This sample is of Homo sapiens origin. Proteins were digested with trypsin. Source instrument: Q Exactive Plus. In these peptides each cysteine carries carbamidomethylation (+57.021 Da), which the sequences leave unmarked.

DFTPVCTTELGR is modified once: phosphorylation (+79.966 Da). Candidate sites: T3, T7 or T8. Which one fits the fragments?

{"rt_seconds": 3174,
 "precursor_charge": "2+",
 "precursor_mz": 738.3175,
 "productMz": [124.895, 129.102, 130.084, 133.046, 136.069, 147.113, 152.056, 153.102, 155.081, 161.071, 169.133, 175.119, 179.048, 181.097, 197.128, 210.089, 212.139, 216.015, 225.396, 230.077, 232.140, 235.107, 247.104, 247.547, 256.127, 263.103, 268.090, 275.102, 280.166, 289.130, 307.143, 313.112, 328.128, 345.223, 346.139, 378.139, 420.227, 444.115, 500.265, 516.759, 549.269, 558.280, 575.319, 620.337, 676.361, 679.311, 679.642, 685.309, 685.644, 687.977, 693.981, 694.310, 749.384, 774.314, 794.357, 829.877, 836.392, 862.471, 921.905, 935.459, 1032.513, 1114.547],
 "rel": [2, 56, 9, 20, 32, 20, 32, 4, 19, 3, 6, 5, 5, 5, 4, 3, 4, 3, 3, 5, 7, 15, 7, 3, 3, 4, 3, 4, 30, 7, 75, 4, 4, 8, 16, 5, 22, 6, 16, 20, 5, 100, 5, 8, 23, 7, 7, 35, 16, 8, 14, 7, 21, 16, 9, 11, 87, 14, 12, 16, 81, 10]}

Localization to T3 is in line with y6 at 676.361, y7 at 836.392 and y9 at 1032.513; localization to T7 is not. There is a fit between y6 at 676.361, y7 at 836.392 and y9 at 1032.513 and T3, and none between y6 at 676.361, y7 at 836.392 and y9 at 1032.513 and T8. The site turns out to be T3: DFT[Phospho]PVCTTELGR.

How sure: high
Peak annotations: y1 at 175.119 | y2 at 232.140 | a2 at 235.107 | b2 at 263.103 | y3 at 345.223 | b3-98 at 346.139 | T[Phospho]PV internal at 378.139 | b3 at 444.115 | y9(2+) at 516.759 | y5 at 575.319 | y6 at 676.361 | y7 at 836.392 | y8 at 935.459 | y9 at 1032.513